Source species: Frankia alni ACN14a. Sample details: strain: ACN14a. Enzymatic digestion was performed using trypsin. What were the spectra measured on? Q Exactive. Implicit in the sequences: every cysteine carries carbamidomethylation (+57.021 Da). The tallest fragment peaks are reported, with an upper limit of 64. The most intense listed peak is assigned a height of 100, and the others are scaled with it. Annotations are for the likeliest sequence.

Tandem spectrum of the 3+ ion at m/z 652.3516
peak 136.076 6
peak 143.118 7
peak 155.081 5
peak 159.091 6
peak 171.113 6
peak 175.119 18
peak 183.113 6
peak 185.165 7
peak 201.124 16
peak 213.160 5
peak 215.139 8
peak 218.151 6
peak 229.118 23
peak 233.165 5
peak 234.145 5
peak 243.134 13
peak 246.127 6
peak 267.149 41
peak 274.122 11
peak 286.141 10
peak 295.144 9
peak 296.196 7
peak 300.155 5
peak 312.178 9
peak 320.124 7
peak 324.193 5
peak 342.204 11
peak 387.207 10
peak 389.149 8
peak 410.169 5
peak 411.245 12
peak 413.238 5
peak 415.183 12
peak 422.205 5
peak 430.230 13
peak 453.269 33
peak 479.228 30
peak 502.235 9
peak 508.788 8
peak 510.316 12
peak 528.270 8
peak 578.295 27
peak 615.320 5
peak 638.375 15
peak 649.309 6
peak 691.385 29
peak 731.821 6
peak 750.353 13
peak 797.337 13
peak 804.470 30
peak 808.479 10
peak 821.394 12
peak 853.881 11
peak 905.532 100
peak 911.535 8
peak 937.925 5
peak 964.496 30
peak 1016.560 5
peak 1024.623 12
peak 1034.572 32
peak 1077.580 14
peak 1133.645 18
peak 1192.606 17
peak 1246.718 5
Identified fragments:
y1: 175.12
y2: 312.18
y3: 411.25
y4: 510.32
y5: 638.38
y7: 808.48
y8: 905.53
y8(2+): 453.27
y9: 1034.57
y10: 1133.65
y11: 1246.72
b2: 295.14
b3: 410.17
y9-H2O: 1016.56
y9-H2O(2+): 508.79
a2: 267.15
internal DGL: 286.14
internal GLE: 300.16
internal FDG: 320.12
internal ELV-H2O: 324.19
internal ELV: 342.20
internal GLEL: 413.24
internal DGLE: 415.18
Candidates, best first: {"FFDGLELVEPGLQVVHR": "99%"}
Modified residues: none | Calculated mass: 1954.0312 Da | Precursor error: +0.9 ppm | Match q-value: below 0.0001 | From protein: Methyltransferase (FRAAL4831, Q0RGB6) | Protein's organism: Frankia alni | Residues whose order the peaks leave open: G4-E6, G11-L12